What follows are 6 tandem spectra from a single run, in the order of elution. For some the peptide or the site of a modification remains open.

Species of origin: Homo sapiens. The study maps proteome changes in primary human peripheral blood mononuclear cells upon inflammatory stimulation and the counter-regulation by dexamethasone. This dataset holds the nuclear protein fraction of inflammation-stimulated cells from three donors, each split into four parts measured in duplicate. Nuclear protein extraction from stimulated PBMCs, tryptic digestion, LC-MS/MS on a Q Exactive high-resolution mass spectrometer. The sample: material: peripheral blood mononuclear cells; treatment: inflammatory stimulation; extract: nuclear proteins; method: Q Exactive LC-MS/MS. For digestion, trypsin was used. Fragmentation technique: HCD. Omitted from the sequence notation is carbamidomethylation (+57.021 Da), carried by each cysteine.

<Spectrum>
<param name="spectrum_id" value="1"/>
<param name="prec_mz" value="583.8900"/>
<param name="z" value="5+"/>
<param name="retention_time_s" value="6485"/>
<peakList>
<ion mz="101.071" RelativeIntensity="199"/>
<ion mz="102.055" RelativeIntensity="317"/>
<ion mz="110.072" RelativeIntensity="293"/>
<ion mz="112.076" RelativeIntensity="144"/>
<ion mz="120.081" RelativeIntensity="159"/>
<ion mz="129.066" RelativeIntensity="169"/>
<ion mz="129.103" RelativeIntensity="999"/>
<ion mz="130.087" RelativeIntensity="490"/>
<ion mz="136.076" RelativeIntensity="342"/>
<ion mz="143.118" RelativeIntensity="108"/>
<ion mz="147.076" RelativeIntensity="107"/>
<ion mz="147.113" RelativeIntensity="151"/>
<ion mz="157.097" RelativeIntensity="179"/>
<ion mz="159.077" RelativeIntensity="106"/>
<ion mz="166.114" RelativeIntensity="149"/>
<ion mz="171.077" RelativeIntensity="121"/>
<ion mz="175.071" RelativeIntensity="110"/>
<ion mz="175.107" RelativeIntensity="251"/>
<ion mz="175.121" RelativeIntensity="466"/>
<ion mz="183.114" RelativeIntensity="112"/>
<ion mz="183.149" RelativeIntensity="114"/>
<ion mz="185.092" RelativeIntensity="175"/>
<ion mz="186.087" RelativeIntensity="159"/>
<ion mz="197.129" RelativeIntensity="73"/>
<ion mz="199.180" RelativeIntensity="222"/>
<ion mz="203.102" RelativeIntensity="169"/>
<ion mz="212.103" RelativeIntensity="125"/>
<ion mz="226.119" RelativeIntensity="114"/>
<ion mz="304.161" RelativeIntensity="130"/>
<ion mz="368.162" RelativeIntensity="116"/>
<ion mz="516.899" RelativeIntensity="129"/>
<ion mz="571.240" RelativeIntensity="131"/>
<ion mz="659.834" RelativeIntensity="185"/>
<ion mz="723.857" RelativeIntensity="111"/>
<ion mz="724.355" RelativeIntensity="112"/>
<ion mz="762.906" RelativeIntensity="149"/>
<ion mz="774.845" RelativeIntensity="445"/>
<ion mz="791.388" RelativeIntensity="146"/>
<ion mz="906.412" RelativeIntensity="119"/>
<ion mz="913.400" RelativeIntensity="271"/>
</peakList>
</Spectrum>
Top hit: KAESKEPIEEEPTGAGLNKDKETEER selected as M+1 [55%]; alternatively KAESKEPIEEEPTGAGLN[+0.9840]KDKETEER [5%]; alternatively none of these [40%]
Deamidation and a 13C precursor both add about 1 Da.
Annotation for the leading candidate:
- 175.121: y(1) +R
- 304.161: y(2) +E
- 791.388: y(6)
- 906.412: y(7) +D
- 659.834: y(11) 2+
- 723.857: y(13) 2+ +GA
- 183.114: b(2)-NH3
- 102.055: imm(E)
- 724.355: y(13) 2+ 13C

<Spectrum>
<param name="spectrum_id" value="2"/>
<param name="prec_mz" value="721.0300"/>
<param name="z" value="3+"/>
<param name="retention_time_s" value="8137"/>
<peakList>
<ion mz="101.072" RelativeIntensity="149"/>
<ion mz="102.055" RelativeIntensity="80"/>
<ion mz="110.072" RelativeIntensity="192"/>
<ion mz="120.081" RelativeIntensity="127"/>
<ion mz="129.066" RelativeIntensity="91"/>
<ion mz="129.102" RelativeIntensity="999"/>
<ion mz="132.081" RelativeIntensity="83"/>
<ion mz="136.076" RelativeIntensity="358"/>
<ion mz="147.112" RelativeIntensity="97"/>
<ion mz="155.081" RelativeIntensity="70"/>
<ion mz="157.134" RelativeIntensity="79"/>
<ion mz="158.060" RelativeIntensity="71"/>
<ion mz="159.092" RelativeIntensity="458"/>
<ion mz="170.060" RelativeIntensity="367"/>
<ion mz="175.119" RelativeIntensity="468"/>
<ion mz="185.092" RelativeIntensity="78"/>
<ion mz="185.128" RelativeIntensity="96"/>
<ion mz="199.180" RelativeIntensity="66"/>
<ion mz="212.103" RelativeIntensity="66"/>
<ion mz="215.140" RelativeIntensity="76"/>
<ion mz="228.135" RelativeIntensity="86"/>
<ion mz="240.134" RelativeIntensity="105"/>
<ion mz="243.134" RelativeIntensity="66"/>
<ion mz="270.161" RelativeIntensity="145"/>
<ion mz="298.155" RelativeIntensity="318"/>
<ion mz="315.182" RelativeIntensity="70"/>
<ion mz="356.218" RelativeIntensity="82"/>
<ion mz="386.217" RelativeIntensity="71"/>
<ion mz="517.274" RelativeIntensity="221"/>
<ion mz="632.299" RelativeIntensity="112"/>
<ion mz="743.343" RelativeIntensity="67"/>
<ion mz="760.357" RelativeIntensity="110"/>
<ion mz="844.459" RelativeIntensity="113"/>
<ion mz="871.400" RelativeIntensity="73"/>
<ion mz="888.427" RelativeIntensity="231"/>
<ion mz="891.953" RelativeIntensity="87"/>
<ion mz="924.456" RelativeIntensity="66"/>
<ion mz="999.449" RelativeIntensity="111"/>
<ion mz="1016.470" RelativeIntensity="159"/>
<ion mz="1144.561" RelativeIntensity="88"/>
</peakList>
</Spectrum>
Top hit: WKALIEM[+15.9949]EKQQQDQVDR [99%]
Calculated monoisotopic mass: 2160.0634 Da | Protein: Non-POU domain-containing octamer-binding protein (NONO, Q15233) | Residues the ladder does not order: W1-K2, L4-E8, Q14-D16
Annotation:
- 175.119: y(1) +R
- 517.274: y(4) +QVD
- 632.299: y(5) +D
- 760.357: y(6) +Q
- 888.427: y(7) +Q
- 1016.470: y(8) +Q
- 1144.561: y(9) +K
- 315.182: b(2) +WK
- 386.217: b(3) +A
- 743.343: y(6)-NH3
- 871.400: y(7)-NH3
- 999.449: y(8)-NH3
- 298.155: b(2)-NH3
- 356.218: int(LIE)
- 101.072: imm(Q)
- 102.055: imm(E)
- 159.092: imm(W)

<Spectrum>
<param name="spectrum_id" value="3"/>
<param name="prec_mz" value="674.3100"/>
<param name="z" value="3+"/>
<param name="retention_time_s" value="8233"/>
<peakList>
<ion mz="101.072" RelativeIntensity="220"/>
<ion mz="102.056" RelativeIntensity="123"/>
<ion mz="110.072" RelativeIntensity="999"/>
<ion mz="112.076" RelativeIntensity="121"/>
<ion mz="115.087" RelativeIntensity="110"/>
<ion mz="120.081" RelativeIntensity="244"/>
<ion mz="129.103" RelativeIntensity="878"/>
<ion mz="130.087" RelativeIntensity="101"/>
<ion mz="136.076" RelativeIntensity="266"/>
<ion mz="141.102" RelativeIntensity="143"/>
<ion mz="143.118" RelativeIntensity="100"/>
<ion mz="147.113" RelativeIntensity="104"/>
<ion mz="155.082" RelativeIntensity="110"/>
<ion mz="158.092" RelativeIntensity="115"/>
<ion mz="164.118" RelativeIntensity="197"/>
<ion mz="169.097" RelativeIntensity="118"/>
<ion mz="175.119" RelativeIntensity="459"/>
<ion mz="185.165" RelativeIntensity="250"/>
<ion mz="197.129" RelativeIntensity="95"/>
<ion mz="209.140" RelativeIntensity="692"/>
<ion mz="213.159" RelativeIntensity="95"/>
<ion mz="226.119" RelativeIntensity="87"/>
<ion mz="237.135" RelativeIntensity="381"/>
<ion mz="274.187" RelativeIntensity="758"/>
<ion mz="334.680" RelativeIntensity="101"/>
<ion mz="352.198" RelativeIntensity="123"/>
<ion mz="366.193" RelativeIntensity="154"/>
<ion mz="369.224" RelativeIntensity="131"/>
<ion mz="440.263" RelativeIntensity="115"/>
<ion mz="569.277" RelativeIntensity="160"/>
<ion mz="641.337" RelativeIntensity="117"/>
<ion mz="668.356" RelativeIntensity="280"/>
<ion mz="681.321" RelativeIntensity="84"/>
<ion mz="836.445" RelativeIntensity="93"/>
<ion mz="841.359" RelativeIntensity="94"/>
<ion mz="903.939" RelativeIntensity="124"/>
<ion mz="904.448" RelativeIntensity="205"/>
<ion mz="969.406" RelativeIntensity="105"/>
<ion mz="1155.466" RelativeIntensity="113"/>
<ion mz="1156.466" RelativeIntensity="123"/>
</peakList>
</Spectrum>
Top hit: HVFGQPAKADQCYEDVR selected as M+1 [50%]; alternatively HVFGQPAKADQ[+0.9840]CYEDVR [30%]; alternatively HVFGQ[+0.9840]PAKADQCYEDVR [10%]
Protein: Coronin-1A (CORO1A, P31146)
Annotation for the leading candidate:
- 175.119: y(1) +R
- 274.187: y(2) +V
- 681.321: y(5) +YED
- 841.359: y(6) +C
- 969.406: y(7) +Q
- 1155.466: y(9) +AD
- 237.135: b(2) +HV
- 569.277: b(5) +FGQ
- 158.092: y(1)-NH3
- 366.193: b(3)-H2O
- 209.140: a(2)
- 141.102: int(PA-CO)
- 169.097: int(PA)
- 226.119: int(QP)
- 101.072: imm(Q)
- 102.056: imm(E)
- 110.072: imm(H)
- 120.081: imm(F)
- 136.076: imm(Y)
- 1156.466: y(9) 13C

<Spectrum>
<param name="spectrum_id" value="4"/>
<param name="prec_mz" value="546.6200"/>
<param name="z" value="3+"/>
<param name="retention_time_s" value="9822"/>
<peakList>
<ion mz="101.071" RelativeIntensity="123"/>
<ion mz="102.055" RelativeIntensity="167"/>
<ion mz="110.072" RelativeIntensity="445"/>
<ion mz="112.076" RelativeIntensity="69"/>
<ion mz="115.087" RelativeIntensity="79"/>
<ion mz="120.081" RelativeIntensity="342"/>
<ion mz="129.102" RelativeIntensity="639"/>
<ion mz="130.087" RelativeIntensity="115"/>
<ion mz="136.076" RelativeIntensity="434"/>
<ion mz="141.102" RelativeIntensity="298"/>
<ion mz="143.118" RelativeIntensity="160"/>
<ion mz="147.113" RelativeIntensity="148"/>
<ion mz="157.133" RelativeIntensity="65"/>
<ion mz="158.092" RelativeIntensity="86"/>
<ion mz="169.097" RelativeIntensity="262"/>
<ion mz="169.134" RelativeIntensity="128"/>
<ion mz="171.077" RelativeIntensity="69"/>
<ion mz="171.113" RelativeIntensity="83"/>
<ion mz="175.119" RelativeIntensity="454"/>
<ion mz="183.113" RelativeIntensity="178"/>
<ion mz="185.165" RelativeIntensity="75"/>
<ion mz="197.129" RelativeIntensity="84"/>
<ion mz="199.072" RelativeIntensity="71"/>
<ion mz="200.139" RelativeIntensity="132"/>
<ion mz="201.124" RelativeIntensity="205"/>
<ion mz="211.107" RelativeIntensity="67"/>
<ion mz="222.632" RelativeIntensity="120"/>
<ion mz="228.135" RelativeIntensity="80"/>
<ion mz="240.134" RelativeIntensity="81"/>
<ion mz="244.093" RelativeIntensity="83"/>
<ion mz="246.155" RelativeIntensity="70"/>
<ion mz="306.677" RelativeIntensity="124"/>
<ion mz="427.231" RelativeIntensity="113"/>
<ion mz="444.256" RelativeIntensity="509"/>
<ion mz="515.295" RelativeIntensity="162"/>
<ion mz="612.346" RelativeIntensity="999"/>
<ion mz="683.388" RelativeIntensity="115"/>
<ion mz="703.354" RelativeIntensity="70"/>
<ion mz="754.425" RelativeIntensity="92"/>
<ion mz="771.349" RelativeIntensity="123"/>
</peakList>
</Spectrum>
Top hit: INQ[+0.9840]EEVGLAAPAPTAR [90%]; alternatively IN[+0.9840]QEEVGLAAPAPTAR [5%]
The peaks do not settle the modification site.
Calculated monoisotopic mass: 1636.8420 Da | Protein: Myeloid cell nuclear differentiation antigen (MNDA, P41218) | Residues the ladder does not order: I1-N2, Q3-G7, P13-T14
Annotation for the leading candidate:
- 175.119: y(1) +R
- 246.155: y(2) +A
- 444.256: y(4) +PT
- 222.632: y(4) 2+
- 515.295: y(5) +A
- 612.346: y(6) +P
- 306.677: y(6) 2+
- 683.388: y(7) +A
- 754.425: y(8) +A
- 228.135: b(2) +IN
- 771.349: b(7)
- 158.092: y(1)-NH3
- 427.231: y(4)-NH3
- 211.107: b(2)-NH3
- 200.139: a(2)
- 141.102: int(AP-CO)
- 143.118: int(GL-CO)
- 169.097: int(AP)
- 171.113: int(GL)
- 240.134: int(AAP)
- 244.093: int(NQ[+0.9840])
- 102.055: imm(E)

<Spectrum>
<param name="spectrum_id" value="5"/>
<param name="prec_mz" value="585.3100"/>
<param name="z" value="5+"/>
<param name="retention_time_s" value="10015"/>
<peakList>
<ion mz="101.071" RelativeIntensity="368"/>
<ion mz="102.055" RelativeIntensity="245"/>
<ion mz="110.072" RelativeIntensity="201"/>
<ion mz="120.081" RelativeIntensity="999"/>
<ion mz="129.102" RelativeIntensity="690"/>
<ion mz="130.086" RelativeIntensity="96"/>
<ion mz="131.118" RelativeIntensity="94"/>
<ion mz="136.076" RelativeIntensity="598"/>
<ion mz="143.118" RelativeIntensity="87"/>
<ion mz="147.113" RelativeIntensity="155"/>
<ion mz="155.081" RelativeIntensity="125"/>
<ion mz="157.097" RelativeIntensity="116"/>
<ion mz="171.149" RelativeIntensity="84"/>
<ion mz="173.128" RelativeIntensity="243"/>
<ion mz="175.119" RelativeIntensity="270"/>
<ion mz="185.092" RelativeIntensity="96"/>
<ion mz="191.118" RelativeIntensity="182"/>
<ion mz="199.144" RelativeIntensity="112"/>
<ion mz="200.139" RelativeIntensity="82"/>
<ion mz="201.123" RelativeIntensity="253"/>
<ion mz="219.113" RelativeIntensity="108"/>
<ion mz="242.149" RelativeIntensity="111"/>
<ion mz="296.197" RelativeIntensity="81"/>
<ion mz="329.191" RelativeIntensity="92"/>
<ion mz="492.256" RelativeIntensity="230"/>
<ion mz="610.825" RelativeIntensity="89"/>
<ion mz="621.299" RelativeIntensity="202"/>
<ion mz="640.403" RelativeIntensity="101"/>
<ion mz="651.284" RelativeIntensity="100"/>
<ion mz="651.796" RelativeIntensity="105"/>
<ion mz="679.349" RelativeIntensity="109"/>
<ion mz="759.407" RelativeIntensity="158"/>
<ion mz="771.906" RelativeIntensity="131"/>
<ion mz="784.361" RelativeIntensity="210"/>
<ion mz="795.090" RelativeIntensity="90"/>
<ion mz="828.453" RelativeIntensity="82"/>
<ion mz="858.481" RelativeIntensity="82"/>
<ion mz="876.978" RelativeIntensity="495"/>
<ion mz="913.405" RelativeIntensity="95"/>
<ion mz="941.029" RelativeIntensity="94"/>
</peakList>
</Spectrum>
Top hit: LSLQPSSGEAAKPLGKHEEGRFSGLLGR selected as M+1 [45%]; alternatively LSLQ[+0.9840]PSSGEAAKPLGKHEEGRFSGLLGR [40%]
Deamidation and a 13C precursor both add about 1 Da.
Protein: Pro-interleukin-16 (IL16, Q14005)
Annotation for the leading candidate:
- 175.119: y(1) +R
- 610.825: y(11) 2+
- 679.349: y(12) 2+ +H
- 771.906: y(14) 2+ +GK
- 828.453: y(15) 2+ +L
- 876.978: y(16) 2+ +P
- 941.029: y(17) 2+ +K
- 795.090: y(23) 3+
- 201.123: b(2) +LS
- 296.197: b(3)-H2O
- 173.128: a(2)
- 101.071: imm(Q)
- 102.055: imm(E)
- 110.072: imm(H)
- 120.081: imm(F)

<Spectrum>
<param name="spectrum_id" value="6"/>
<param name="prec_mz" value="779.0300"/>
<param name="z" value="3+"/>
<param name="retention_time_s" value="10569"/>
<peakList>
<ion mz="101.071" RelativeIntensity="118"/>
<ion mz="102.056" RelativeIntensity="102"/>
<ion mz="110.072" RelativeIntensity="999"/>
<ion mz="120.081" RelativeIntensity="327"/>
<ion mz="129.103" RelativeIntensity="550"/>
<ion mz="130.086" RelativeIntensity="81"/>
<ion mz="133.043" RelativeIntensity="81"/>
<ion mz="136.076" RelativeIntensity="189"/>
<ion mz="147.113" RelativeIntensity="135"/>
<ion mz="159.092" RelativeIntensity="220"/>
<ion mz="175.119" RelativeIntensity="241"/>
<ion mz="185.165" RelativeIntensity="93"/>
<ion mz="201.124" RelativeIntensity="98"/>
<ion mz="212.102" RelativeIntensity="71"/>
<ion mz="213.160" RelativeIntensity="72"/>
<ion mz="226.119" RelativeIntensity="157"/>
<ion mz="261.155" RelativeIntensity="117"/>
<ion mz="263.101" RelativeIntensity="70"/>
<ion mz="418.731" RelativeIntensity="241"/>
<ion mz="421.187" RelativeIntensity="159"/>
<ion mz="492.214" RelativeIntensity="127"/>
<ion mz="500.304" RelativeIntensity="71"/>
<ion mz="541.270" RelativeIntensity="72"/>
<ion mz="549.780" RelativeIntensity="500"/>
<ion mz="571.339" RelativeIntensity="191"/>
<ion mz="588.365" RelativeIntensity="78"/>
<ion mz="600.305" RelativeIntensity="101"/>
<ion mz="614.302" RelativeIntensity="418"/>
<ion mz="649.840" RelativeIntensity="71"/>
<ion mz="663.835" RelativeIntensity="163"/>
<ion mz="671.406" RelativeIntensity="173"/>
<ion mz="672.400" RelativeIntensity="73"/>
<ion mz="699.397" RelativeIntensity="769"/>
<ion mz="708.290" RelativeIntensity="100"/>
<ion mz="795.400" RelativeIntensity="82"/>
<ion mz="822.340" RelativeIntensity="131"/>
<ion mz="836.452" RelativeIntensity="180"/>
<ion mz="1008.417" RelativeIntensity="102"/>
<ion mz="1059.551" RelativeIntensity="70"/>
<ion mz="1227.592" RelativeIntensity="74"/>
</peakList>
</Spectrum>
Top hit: RVLMAQHFDEVWNSEACNK selected as M+1 [90%]
Calculated monoisotopic mass: 2333.0681 Da | Protein: ATP-dependent DNA helicase Q1 (RECQL, P46063) | Residues the ladder does not order: R1-M4, F8-D9, S14-A16
Annotation:
- 147.113: y(1) +K
- 261.155: y(2) +N
- 421.187: y(3) +C
- 708.290: y(6) +SEA
- 822.340: y(7) +N
- 1008.417: y(8) +W
- 500.304: b(4)
- 571.339: b(5) +A
- 699.397: b(6) +Q
- 836.452: b(7) +H
- 418.731: b(7) 2+
- 549.780: b(9) 2+ +FD
- 1227.592: b(10) +E
- 614.302: b(10) 2+
- 663.835: b(11) 2+ +V
- 129.103: y(1)-H2O
- 130.086: y(1)-NH3
- 541.270: b(9)-NH3 2+
- 671.406: a(6)
- 185.165: int(VL-CO)
- 213.160: int(VL)
- 263.101: int(FD)
- 101.071: imm(Q)
- 102.056: imm(E)
- 110.072: imm(H)
- 120.081: imm(F)
- 133.043: imm(C(cam))
- 159.092: imm(W)